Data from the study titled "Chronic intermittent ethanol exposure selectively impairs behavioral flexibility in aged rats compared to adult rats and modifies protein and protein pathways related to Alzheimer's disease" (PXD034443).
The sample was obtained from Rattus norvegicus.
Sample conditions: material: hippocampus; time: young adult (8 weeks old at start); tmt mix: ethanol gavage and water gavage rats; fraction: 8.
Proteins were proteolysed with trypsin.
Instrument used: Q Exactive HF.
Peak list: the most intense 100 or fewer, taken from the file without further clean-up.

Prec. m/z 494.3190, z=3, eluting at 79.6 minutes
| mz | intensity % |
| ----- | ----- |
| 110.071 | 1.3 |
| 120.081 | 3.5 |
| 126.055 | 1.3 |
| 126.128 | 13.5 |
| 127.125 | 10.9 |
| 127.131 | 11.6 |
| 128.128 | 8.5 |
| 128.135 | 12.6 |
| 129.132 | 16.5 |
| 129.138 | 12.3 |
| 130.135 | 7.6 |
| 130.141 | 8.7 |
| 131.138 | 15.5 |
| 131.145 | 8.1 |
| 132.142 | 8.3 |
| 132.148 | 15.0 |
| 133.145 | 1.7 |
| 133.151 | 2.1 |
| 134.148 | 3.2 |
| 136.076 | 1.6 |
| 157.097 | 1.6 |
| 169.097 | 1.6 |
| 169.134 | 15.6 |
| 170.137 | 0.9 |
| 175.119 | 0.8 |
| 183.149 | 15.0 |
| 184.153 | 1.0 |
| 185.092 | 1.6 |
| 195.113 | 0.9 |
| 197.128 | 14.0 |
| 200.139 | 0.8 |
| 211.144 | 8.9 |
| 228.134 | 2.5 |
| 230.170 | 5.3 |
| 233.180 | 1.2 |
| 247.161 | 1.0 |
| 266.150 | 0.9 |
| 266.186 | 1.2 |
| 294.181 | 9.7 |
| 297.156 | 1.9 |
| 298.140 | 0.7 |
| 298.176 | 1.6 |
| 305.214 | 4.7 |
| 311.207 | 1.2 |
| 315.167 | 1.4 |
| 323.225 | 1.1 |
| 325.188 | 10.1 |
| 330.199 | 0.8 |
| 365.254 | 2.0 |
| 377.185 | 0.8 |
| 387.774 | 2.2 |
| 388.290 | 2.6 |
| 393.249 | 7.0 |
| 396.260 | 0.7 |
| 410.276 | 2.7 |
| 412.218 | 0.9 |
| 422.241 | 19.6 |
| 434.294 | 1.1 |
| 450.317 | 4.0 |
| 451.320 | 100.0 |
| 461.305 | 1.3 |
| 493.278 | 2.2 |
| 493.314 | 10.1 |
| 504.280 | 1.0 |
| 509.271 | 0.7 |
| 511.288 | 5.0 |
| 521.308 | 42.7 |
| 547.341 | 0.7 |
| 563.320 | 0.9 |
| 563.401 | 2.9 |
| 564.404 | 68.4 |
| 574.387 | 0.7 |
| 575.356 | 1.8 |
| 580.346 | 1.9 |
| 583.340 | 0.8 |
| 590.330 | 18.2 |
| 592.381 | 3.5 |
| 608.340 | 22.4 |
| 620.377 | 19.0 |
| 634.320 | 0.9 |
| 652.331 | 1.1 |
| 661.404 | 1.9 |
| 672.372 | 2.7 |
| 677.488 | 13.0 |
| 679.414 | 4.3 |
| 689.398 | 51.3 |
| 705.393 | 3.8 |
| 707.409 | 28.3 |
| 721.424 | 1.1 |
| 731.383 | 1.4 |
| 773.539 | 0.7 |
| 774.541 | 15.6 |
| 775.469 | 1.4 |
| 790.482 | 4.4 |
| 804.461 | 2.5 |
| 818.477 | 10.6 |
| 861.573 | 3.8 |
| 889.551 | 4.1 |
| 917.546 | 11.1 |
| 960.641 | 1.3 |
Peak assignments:
  126.128 reporter
  127.125 reporter
  127.131 reporter
  128.128 reporter
  128.135 reporter
  129.132 reporter
  129.138 reporter
  130.135 reporter
  130.141 reporter
  131.138 reporter
  131.145 reporter
  132.142 reporter
  132.148 reporter
  133.145 reporter
  133.151 reporter
  134.148 reporter
  157.097 internal SP-CO
  169.134 a2
  170.137 a2 13C
  183.149 internal PL-CO
  184.153 internal PL-CO 13C
  185.092 internal SP
  195.113 internal PP
  197.128 b2
  200.139 internal VQ-CO
  211.144 internal PL
  228.134 internal VQ
  266.186 a3
  294.181 b3
  297.156 internal QVS-H2O
  298.176 internal SPL
  305.214 intact tag
  315.167 internal QVS
  325.188 internal PVQ
  365.254 a4
  387.774 y4++
  393.249 b4
  412.218 internal QVSP
  422.241 internal PPVQ
  434.294 y1-NH3
  451.320 y1
  493.314 a5
  504.280 b5-NH3
  511.288 internal PVQVS
  521.308 b5
  564.404 y2
  592.381 a6
  608.340 internal PPVQVS
  620.377 b6
  677.488 y3
  679.414 a7
  689.398 b7-H2O
  707.409 b7
  774.541 y4
  804.461 b8
  861.573 y5
  889.551 a9
  917.546 b9
  960.641 y6
Interpretation: VPPVQVSPLIK(tmtpro) - 0.98
Formula: C64[13C]7H122N14[15N]2O17
Monoisotopic mass: 1479.9349 Da
Precursor error: +0.2 ppm
Bond coverage: 9 of 10
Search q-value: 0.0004
Protein's organism: Rattus norvegicus
Order not fixed by the main ion series: V1-P2